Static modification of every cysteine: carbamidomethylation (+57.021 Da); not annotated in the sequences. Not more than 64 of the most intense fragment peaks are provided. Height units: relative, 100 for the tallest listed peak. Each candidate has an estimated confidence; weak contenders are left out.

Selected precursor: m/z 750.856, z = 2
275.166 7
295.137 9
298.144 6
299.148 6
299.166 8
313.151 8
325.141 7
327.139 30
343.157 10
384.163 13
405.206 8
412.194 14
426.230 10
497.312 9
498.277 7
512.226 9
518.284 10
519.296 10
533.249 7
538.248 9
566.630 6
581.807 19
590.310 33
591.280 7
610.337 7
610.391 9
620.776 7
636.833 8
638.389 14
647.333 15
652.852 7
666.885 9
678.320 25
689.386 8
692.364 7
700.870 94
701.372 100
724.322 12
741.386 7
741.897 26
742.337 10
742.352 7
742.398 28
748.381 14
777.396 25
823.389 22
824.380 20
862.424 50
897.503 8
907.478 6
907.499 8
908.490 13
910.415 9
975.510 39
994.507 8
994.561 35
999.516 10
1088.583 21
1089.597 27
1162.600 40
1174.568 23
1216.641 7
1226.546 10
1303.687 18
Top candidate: (+26)-HYGPGWVSMANAGK (prob. 65%)
Observed mass: 1499.697 Da
Peak assignments: 275.166 = y3; 299.148 = a2; 327.139 = b2; 384.163 = b3; 412.194 = b7++; 512.226 = b9-H2O++; 538.248 = b5; 591.280 = y6; 678.320 = y7; 724.322 = b6; 742.337 = prec-NH3++; 777.396 = y8; 823.389 = b7; 910.415 = b8; 1174.568 = y12; 1226.546 = b11

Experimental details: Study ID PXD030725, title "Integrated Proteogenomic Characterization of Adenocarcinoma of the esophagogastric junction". Organism of origin: Homo sapiens. Conditions of this sample: material: esophagogastric junction tissue. Proteins were digested with trypsin. Spectra from autoflex.